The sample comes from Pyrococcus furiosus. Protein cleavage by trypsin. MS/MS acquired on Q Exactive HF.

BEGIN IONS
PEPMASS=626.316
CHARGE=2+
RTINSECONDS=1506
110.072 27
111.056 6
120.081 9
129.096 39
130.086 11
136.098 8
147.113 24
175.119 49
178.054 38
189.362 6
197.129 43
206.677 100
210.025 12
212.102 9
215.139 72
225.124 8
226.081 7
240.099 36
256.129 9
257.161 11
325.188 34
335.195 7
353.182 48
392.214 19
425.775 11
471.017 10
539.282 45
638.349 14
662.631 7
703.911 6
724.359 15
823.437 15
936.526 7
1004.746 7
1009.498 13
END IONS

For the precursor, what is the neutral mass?
1250.617 Da; that is (m/z − 1.00728) times 2.

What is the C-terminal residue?
Lysine, symbol K.

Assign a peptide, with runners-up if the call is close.
* EIENQVFGSTK (99%)

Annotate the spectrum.
a2: 215.14
y5: 539.28
y1: 147.11
y4: 392.21
y6: 638.35
y9: 1009.50
y1-17: 130.09
Imm-F: 120.08
b2-18: 225.12
y3: 335.20